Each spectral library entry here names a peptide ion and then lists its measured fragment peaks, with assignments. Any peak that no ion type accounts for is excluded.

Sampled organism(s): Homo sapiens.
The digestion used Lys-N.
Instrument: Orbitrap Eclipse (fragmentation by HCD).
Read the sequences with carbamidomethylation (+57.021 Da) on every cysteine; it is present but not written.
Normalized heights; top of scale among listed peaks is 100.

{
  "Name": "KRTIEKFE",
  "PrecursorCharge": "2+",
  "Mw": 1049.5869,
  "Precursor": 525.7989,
  "masses": [120.080, 130.049, 148.060, 240.133, 258.143, 268.175, 277.118, 285.202, 295.128, 369.734, 370.228, 378.739, 405.211, 423.220, 443.267, 452.272, 471.339, 499.335, 516.794, 517.288, 552.262, 600.382, 610.363, 611.350, 628.375, 738.463, 739.447, 756.470, 875.541, 885.520, 903.534, 922.500],
  "heights": [67, 4, 20, 10, 2, 4, 4, 4, 59, 4, 3, 38, 3, 9, 66, 94, 5, 8, 20, 21, 2, 9, 3, 12, 55, 3, 12, 100, 4, 3, 4, 2],
  "label": ["F immonium", "y1-H2O", "y1", "EK-H2O internal", "EK internal", "b2-NH3", "y2-H2O", "b2", "y2", "b6-H2O++", "b6-NH3++", "b6++", "y3-H2O", "y3", "b7-H2O++", "b7++", "a4", "b4", "prec-H2O++", "prec-NH3++", "y4", "a5", "b5-H2O", "b5-NH3", "b5", "b6-H2O", "b6-NH3", "b6", "a7", "b7-H2O", "b7", "y7"]
}
P(correct): 99%